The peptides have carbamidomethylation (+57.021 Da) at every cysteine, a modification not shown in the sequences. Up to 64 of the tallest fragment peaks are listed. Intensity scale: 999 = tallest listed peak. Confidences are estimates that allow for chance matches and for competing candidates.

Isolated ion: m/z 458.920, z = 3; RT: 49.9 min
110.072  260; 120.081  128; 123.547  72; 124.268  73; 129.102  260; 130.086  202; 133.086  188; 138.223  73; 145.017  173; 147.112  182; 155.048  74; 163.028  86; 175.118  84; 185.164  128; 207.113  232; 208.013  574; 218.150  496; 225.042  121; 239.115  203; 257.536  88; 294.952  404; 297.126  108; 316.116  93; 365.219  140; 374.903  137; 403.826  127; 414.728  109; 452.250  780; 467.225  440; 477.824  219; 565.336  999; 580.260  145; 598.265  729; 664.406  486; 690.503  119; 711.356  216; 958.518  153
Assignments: [(565.336, "y5"), (452.250, "y4"), (598.265, "b5"), (218.150, "y2"), (664.406, "y6"), (467.225, "b4"), (129.102, "y1-H2O"), (110.072, "imm(H)"), (711.356, "b6"), (239.115, "b2"), (130.086, "y1-NH3"), (147.112, "y1"), (580.260, "b5-H2O"), (365.219, "y3"), (120.081, "imm(F)")]
First choice: HTVEMLVISFAK
Reliability: 0.99
PTMs: none
Backbone bonds with an ion: 9 of 11
Source protein: Histone-arginine methyltransferase METTL23 (METTL23, Q86XA0)
Position in protein: 176-187
Measured neutral mass: 1373.738 Da

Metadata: This sample is of Homo sapiens origin. Digest: trypsin. MS2 fragmentation method: HCD.